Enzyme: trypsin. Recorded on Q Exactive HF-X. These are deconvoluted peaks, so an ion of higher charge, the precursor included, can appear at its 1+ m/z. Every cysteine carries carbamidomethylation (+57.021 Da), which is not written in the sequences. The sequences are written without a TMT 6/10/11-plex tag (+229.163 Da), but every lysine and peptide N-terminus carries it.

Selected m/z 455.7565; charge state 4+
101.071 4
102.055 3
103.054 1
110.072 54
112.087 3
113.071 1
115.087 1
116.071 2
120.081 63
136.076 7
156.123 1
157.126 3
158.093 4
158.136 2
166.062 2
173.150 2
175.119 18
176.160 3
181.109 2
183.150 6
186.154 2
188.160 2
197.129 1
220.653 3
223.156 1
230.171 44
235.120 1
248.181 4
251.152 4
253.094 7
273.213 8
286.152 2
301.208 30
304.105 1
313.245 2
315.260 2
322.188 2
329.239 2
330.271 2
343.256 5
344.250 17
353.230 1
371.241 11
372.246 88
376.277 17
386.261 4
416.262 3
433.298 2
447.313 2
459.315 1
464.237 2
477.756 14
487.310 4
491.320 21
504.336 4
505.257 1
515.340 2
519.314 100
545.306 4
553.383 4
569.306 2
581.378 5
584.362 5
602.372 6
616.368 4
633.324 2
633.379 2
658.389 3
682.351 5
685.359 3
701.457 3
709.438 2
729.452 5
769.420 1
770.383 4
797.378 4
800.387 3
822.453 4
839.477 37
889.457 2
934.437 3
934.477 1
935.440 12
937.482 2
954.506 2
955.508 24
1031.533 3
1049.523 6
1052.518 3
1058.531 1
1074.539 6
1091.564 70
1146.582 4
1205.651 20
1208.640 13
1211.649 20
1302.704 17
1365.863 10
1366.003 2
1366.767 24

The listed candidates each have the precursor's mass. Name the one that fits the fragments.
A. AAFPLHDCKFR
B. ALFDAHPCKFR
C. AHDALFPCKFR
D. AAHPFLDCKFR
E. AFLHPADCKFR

Option: A; peptide: AAFPLHDCKFR.

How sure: 0.99
Interpreted peaks: 110.072: immonium H, 112.087: immonium R-NH3, 120.081: immonium F, 158.093: y_1-NH3, 175.119: y_1, 223.156: internal LH-CO, 230.171: intact tag, 251.152: internal LH, 253.094: internal HD, 273.213: a_1, 301.208: b_1, 322.188: y_2, 344.250: a_2, 372.246: b_2, 477.756: y_5^2+, 491.320: a_3, 519.314: b_3, 616.368: b_4, 633.324: internal DCK, 701.457: a_5, 729.452: b_5, 770.383: internal HDCK, 822.453: y_4-NH3, 839.477: y_4, 937.482: y_5-NH3, 954.506: y_5, 1074.539: y_6-NH3, 1091.564: y_6